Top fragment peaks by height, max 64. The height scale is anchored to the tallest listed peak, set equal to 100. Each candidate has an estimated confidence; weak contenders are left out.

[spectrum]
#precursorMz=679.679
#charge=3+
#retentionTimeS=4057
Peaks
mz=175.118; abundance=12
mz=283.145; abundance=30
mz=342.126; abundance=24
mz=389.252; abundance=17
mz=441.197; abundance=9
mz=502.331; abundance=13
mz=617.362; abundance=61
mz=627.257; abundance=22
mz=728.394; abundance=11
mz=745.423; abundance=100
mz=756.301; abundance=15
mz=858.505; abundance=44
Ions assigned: y1 = 175.118 | y3 = 389.252 | y4 = 502.331 | y5 = 617.362 | y6 = 745.423 | y7 = 858.505 | y6-NH3 = 728.394 | a2 = 283.145 | internal-PEDV = 441.197
Putative peptide: FYPEDVADELIQDITLR [90%]
Mods: none; Formula: C92H141N21O31; Calculated mass: 2036.0102 Da; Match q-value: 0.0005; From protein: Moesin/ezrin/radixin homolog 1 (NEZAVI_LOCUS10805, A0A9P0HGV9); Observed mass: 2036.015 Da; Order not fixed by the main ion series: F1-L10, T15-L16

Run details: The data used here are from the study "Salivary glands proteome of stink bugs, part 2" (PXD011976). Organism(s): Nezara viridula. Experimental condition: material: salivary glands; sex and stage: mature female; extract: soluble protein extract, trypsin digest. The peptides come from proteins digested with trypsin. MS instrument: Q Exactive Plus.